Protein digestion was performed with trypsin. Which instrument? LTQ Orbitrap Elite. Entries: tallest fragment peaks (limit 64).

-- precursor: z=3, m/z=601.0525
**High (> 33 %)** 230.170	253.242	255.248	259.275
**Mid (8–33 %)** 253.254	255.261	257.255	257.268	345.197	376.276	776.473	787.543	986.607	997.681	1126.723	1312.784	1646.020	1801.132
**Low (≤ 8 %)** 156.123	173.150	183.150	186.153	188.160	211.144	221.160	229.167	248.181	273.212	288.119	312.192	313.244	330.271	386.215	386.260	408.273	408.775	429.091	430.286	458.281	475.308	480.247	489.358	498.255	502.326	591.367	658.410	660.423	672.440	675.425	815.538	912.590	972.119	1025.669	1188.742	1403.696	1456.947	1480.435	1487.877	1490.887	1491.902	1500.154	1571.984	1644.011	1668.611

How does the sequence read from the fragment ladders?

Charge 3+ and m/z 601.0525 put the neutral mass of the precursor at 1800.136 Da.

y fragments, read from the C-terminus, starting with one water and one proton (19.018):
y1 376.276: +357.258 = K(+229.16)
y2 489.358: +113.082 = L/I
y3 675.425: +186.067 = E(+57.02)
y4 776.473: +101.048 = T
y6 986.607: +210.134 = a gap that could be L/I + P
y8 1456.947: +470.340 = a gap that could be K(+229.16) + L/I
What remains between the final y ion and the whole peptide (MH+)? 344.20 = D with the terminal +229.16

Reading the b ions from the N-terminus, with a proton (1.007) as the start:
b1 345.197: +344.190 = D with the terminal +229.16
b2 458.281: +113.084 = L/I
b3 815.538: +357.257 = K(+229.16)
b4 912.590: +97.052 = P
b5 1025.669: +113.079 = L/I
b6 1126.723: +101.054 = T
b7 1312.784: +186.061 = E(+57.02)
MH+ - H2O - last b ion: 470.35 = a gap that could be K(+229.16) + L/I

The sequence assigned to this spectrum is (+229.16)-DIK(+229.16)PITE(+57.02)IK(+229.16), and its computed mass is 1800.133 Da. These steps cannot tell L from I.

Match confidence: highly likely, 90%
Fragment ions: tag ion at 230.170, int. PIT at 312.192, b1+ at 345.197, y1+ at 376.276, b3++ at 408.273, a2+ at 430.286, b2+ at 458.281, y2+ at 489.358, int. PITE(+57.02) at 498.255, y7++ at 672.440, y3+ at 675.425, y4+ at 776.473, a3+ at 787.543, b3+ at 815.538, b4+ at 912.590, y6+ at 986.607, a5+ at 997.681, b5+ at 1025.669, b6+ at 1126.723, b7+ at 1312.784, y8+ at 1456.947, precursor+ at 1801.132